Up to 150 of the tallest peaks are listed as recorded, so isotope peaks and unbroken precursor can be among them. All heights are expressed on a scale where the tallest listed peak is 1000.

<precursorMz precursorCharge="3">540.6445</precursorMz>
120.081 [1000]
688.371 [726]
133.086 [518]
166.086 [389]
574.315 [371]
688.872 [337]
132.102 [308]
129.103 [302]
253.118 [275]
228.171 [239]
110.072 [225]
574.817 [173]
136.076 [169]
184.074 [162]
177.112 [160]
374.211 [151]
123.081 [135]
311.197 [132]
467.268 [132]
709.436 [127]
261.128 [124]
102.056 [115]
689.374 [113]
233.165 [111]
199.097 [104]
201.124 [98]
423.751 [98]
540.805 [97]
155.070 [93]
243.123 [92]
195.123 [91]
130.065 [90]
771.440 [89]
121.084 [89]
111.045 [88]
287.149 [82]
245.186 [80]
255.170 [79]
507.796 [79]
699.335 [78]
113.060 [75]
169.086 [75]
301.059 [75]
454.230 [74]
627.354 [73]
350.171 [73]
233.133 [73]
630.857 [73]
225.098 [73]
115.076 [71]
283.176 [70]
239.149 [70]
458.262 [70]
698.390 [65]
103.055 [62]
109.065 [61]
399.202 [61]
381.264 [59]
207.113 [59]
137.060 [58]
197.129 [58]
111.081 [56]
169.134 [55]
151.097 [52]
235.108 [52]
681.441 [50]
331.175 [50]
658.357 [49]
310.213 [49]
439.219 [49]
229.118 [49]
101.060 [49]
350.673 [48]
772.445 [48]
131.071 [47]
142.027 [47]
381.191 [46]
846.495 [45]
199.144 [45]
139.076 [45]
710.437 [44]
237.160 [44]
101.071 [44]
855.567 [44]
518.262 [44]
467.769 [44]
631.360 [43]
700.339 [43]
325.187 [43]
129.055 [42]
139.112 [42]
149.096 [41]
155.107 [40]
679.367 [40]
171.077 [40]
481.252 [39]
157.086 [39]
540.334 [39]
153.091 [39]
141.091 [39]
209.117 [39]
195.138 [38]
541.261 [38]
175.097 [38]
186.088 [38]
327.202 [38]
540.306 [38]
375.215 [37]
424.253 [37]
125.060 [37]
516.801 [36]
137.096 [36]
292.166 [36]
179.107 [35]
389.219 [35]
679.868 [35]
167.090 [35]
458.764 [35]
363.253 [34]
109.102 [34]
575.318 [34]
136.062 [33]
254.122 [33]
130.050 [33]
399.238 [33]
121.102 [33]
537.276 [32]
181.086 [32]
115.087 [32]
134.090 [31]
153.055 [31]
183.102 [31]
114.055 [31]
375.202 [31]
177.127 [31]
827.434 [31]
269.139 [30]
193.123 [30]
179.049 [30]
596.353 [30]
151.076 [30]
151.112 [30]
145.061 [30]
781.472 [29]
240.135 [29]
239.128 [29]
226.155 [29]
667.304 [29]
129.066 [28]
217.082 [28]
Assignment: RAPIASIHSVDLDLL
Confidence: near certain
Chemical formula: C72H122N20O22
Cleavages seen: 9 of 14
Protein match: Protein AF1q (Mllt11, P97783)
Organism: Mus musculus
Fragment assignments: 132.10 y1, 245.19 y2, 596.35 b6, 709.44 b7, 846.50 b8, 423.75 b8^2, 467.27 b9^2, 516.80 b10^2, 574.32 b11^2, 630.86 b12^2, 688.37 b13^2, 458.26 b9-H2O^2, 507.80 b10-H2O^2, 679.37 b13-H2O^2, 681.44 a7, 110.07 immonium H, 424.25 b8^2+i, 458.76 b9-H2O^2+i, 467.77 b9^2+i, 574.82 b11^2+i, 575.32 b11^2+2i, 631.36 b12^2+i, 679.87 b13-H2O^2+i, 688.87 b13^2+i, 689.37 b13^2+2i, 710.44 b7+i

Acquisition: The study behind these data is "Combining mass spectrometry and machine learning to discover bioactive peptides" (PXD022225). Species sampled: Mus musculus. Measurement was carried out with no protease digestion. The technique used to fragment the peptides was HCD.